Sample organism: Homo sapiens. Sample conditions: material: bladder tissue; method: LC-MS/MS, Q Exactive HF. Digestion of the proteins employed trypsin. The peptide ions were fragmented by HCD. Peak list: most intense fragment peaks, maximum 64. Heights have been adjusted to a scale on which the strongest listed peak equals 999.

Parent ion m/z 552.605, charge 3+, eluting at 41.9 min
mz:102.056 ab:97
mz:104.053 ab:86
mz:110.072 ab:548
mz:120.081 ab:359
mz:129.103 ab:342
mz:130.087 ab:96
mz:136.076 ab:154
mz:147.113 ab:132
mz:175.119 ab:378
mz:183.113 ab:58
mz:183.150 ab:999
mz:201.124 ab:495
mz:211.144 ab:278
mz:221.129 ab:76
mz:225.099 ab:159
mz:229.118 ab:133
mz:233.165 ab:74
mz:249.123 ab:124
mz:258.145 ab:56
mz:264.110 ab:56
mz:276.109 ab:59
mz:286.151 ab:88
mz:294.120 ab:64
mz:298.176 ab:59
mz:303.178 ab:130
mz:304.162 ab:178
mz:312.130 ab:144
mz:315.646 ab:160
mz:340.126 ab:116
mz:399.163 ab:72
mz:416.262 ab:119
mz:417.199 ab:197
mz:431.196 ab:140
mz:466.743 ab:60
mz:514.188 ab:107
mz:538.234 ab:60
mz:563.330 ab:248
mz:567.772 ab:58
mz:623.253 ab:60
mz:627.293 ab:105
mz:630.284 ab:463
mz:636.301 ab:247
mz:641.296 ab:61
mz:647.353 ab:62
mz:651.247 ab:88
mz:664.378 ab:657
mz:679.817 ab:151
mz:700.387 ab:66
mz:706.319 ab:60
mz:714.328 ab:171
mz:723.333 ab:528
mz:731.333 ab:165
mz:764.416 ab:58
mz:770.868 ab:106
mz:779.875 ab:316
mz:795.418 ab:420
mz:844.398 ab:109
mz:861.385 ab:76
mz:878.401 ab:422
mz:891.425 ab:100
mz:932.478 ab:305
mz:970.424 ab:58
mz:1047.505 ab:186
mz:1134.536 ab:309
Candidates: {"PLSSHSDHMTFLQR": 0.99}
Calculated monoisotopic mass: 1654.7886 Da
Matched intensity: 71%
Bonds covered: 13 of 13
Source protein: UDP-glucuronosyltransferase 1A1 (UGT1A1, P22309)
Protein's organism: Homo sapiens
Precursor neutral mass: 1654.793 Da
Residues whose order the peaks leave open: none
Peak labels: 104.053 = Imm-M, 110.072 = Imm-H, 120.081 = Imm-F, 175.119 = y1, 183.113 = int(LS-H2O), 183.150 = a2, 201.124 = int(LS), 211.144 = b2, 221.129 = int(TF-CO), 225.099 = int(SH), 249.123 = int(TF), 286.151 = y2-NH3, 294.120 = int(SSH-H2O), 298.176 = b3, 303.178 = y2, 312.130 = int(SSH), 340.126 = int(HSD), 399.163 = int(SSHS), 416.262 = y3, 431.196 = b8 2+, 466.743 = y7 2+, 538.234 = b10-H2O 2+, 563.330 = y4, 567.772 = y9 2+, 627.293 = y10-H2O 2+, 636.301 = y10 2+, 647.353 = y5-NH3, 664.378 = y5, 679.817 = y11 2+, 706.319 = b7-H2O, 714.328 = y12-H2O 2+, 723.333 = y12 2+, 770.868 = y13-H2O 2+, 779.875 = y13 2+, 795.418 = y6, 861.385 = b8, 932.478 = y7, 1047.505 = y8, 1134.536 = y9